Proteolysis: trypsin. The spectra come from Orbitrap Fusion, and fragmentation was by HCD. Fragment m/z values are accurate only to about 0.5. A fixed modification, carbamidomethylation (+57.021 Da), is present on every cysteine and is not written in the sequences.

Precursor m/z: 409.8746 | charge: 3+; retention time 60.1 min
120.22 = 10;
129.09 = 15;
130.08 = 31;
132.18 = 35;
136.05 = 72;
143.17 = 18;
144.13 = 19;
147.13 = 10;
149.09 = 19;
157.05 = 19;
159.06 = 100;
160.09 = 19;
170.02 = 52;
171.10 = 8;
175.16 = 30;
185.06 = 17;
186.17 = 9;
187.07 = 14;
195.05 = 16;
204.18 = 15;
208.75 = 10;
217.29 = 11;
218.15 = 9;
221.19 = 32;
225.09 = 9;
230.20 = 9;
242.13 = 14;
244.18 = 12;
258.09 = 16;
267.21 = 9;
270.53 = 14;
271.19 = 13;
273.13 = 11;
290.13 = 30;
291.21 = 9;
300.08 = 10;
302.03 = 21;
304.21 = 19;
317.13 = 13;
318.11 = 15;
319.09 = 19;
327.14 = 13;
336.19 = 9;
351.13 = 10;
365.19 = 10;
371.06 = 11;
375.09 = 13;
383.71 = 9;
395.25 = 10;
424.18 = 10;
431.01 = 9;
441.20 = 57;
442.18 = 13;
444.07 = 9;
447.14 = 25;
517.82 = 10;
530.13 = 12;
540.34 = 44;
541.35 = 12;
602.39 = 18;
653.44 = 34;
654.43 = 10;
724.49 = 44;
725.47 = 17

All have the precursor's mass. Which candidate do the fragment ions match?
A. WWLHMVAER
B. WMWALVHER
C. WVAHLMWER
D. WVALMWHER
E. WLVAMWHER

B
The number of matched b and y ions is 3 for A, 10 for B, 2 for C, 4 for D and 5 for E.

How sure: 0.99
Peak assignments: {"159.06": "imm(W)", "175.16": "y1", "221.19": "y3^2+", "290.13": "a2", "304.21": "y2", "318.11": "b2", "327.14": "y5^2+", "441.20": "y3", "442.18": "y3 iso1", "540.34": "y4", "541.35": "y4 iso1", "653.44": "y5", "654.43": "y5 iso1", "724.49": "y6", "725.47": "y6 iso1"}